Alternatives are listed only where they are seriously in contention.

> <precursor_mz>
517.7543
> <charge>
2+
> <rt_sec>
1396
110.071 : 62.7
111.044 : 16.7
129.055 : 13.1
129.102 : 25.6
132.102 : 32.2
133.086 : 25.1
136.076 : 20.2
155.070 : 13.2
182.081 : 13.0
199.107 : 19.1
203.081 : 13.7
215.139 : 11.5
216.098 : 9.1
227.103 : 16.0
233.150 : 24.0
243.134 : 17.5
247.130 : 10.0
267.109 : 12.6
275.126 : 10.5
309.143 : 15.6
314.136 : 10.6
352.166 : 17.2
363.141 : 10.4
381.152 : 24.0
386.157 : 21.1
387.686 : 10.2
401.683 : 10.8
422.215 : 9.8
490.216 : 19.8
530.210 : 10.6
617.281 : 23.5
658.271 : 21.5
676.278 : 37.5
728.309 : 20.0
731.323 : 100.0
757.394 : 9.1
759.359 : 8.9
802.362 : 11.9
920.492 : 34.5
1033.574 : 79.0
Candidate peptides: {"NEHHVNATL": "firm, 99%"}
Formula: C43H67N15O15
Theoretical neutral mass: 1033.4941 Da
Precursor error: -0.1 ppm
Bond coverage: 5 of 8
Protein match: KRR1 small subunit processome component homolog (KRR1, Q13601)
Position in protein: 84-92
Protein's organism: Homo sapiens
Order not shown by the fragments: N1-H3, H4-V5
Peak identities:
mz,ion
731.323,b6
110.071,H immonium
132.102,y1
381.152,b3
233.150,y2
617.281,b5
309.143,b5^2
802.362,b7
215.139,y2-18
401.683,b7^2
363.141,b3-18
422.215,internal HVNA
216.098,a2

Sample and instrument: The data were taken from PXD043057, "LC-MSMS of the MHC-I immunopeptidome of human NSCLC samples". Species of origin: Homo sapiens. Proteogenomic study of the MHC class I immunopeptidome of primary non-small cell lung cancer tumors, using sample-specific RNA-seq databases to identify MHC I-associated peptides and classify them as mutated or unmutated tumor antigens. All runs are tumor samples from individual patients, some injected twice, with no treatment or control groups. Sample conditions: material: lung tumor tissue; clinical group: non-small cell lung carcinoma; extract: MHC class I immunoprecipitation (W6/32), eluted peptides. The samples were not digested with a protease. For these measurements the instrument was orbitrap.